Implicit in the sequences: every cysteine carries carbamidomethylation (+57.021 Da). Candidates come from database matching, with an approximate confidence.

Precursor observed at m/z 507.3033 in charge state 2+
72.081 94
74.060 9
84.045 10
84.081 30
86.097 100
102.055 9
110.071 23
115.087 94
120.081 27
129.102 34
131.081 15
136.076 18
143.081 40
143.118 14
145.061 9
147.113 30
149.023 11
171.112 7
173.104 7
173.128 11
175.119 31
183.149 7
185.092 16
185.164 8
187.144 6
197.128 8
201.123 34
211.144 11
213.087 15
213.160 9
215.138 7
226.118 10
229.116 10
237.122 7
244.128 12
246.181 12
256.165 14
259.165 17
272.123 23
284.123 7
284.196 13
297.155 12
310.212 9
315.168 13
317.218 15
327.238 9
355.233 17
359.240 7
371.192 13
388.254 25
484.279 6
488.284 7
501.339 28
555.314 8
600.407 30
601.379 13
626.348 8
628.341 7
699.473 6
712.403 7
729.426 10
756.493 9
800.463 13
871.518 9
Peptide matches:
1. AAN(deam)GVVLAAVK 0.99
Formula: C45H80N12O14
Monoisotopic mass: 1012.5917 Da
Precursor error: +0.3 ppm
Intensity explained: 59%
From protein: Proteasome subunit alpha type (A0A3Q0KH81)
Protein positions: 39-49
Precursor neutral mass: 1012.592 Da
Peak identities: 72.081 immonium V | 84.081 immonium K-NH3 | 86.097 immonium L/I | 115.087 a2 | 129.102 y1-H2O | 143.081 b2 | 143.118 internal AV-CO | 147.113 y1 | 171.112 internal AV | 185.164 internal VL-CO | 213.160 internal VL | 246.181 y2 | 256.165 internal GVV | 272.123 internal N(deam)GV | 284.196 internal VLA | 317.218 y3 | 355.233 internal VLAA | 371.192 internal N(deam)GVV | 388.254 y4 | 501.339 y5 | 600.407 y6 | 626.348 b7 | 699.473 y7 | 756.493 y8 | 871.518 y9

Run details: In terms of species, the sample is from Schistosoma mansoni. Sample details: material: male head; time: adult, 45 days after mouse infection; sex: male. Protease for the digest: trypsin.